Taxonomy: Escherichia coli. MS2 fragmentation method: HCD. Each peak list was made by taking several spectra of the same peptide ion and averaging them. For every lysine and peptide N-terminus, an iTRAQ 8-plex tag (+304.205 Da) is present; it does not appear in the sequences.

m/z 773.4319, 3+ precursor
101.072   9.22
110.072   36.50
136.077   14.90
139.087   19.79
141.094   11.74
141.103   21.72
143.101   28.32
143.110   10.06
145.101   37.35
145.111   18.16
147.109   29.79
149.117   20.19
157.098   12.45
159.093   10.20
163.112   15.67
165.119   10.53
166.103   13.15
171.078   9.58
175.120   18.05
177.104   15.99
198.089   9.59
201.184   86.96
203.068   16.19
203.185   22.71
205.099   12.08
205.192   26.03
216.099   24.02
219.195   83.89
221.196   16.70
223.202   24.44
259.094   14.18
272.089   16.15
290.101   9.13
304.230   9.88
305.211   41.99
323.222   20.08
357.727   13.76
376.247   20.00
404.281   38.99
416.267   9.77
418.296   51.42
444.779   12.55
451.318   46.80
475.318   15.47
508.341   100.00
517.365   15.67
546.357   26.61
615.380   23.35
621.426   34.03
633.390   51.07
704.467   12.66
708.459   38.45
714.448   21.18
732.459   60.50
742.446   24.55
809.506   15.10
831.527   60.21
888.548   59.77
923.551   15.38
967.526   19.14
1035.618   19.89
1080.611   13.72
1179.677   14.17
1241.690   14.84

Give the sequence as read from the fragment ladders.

For precursor m/z 773.4319 and charge 3+: neutral mass 2317.274 Da.

y series from the C-terminal end, starting value H2O + H+ (19.018):
y1 451.318: +432.300 = K(+304.21)
y2 508.341: +57.023 = G
y3 621.426: +113.085 = L/I
y4 708.459: +87.033 = S
y5 809.506: +101.047 = T
y6 923.551: +114.045 = N
What is left from the last y ion to MH+: 1394.73 = residues left unassigned

b series, N-terminal residue first, counted from a proton (1.007):
b1 418.296: +417.289 = L/I with the terminal +304.21
b2 475.318: +57.022 = G
b3 546.357: +71.039 = A
b4 633.390: +87.033 = S
b5 732.459: +99.069 = V
b6 831.527: +99.068 = V
b7 888.548: +57.021 = G
b8 1035.618: +147.070 = F

Across the two ladders, b 1035.618 to the complement of y 923.551: 360.12 = residues left unassigned

Together the steps give LGASVVGF{360.12}NTSLGK, with each open stretch written as its mass. L is written for L/I.

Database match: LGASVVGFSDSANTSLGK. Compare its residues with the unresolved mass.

360.12 = SDSA (calculated 360.128)
Calculated mass 2317.274 Da; observed 2317.274 Da.

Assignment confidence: very high, 99%
Annotation:
internal GAS-H2O: 198.089
internal GAS: 216.099
internal SDS-H2O: 272.089
internal SDS: 290.101
cleaved tag: 305.211
b1: 418.296
y1: 451.318
b2: 475.318
y2: 508.341
b3: 546.357
b4-H2O: 615.380
y3: 621.426
b4: 633.390
a5: 704.467
y4: 708.459
b5-H2O: 714.448
b5: 732.459
y5: 809.506
b6: 831.527
b7: 888.548
y6: 923.551
b8: 1035.618